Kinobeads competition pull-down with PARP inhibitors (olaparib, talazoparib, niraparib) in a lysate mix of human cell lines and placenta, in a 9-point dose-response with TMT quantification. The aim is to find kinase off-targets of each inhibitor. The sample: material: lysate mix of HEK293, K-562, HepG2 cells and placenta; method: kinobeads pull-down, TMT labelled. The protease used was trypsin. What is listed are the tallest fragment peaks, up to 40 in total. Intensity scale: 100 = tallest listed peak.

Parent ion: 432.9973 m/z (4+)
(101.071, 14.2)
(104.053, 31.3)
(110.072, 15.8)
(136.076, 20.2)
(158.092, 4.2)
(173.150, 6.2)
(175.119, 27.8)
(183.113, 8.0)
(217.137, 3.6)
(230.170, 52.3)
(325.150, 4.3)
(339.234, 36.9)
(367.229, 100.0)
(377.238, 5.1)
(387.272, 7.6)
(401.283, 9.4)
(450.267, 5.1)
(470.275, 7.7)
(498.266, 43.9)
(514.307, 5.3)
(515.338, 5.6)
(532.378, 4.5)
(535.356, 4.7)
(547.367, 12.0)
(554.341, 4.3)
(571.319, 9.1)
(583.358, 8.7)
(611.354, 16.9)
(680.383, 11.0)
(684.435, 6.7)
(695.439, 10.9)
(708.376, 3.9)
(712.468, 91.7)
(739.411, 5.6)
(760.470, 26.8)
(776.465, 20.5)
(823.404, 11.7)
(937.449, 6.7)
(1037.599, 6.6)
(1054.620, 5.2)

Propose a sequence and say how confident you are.
1. [TMT6plex]-HMLQVDPM[Oxidation]K[TMT6plex]R [99%]

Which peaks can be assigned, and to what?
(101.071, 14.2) Imm-Q
(104.053, 31.3) Imm-M
(110.072, 15.8) Imm-H
(136.076, 20.2) unknown
(158.092, 4.2) y1-NH3
(173.150, 6.2) unknown
(175.119, 27.8) y1
(183.113, 8.0) unknown
(217.137, 3.6) unknown
(230.170, 52.3) whole tag
(325.150, 4.3) unknown
(339.234, 36.9) a1
(367.229, 100.0) b1
(377.238, 5.1) unknown
(387.272, 7.6) unknown
(401.283, 9.4) unknown
(450.267, 5.1) unknown
(470.275, 7.7) a2
(498.266, 43.9) b2
(514.307, 5.3) unknown
(515.338, 5.6) unknown
(532.378, 4.5) y2
(535.356, 4.7) unknown
(547.367, 12.0) unknown
(554.341, 4.3) unknown
(571.319, 9.1) unknown
(583.358, 8.7) a3
(611.354, 16.9) b3
(680.383, 11.0) unknown
(684.435, 6.7) unknown
(695.439, 10.9) unknown
(708.376, 3.9) unknown
(712.468, 91.7) y4-CH4SO
(739.411, 5.6) b4
(760.470, 26.8) unknown
(776.465, 20.5) y4
(823.404, 11.7) unknown
(937.449, 6.7) unknown
(1037.599, 6.6) unknown
(1054.620, 5.2) y7-CH4SO

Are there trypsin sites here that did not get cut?
Missed sites: 1, after K9.